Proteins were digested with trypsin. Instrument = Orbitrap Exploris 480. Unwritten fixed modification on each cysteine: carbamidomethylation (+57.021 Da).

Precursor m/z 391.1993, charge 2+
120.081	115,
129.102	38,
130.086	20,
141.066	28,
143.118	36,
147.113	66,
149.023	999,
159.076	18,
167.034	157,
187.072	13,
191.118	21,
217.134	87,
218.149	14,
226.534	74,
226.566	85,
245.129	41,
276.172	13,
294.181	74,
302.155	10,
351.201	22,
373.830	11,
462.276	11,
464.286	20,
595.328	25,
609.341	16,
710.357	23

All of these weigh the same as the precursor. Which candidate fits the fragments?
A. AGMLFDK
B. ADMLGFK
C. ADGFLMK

Choose B, ADMLGFK.

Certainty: 99%
Fragment ions: 120.081 immonium F | 129.102 y_1-H2O | 130.086 y_1-NH3 | 147.113 y_1 | 159.076 a_2 | 187.072 b_2 | 276.172 y_2-H2O | 294.181 y_2 | 351.201 y_3 | 464.286 y_4 | 595.328 y_5 | 710.357 y_6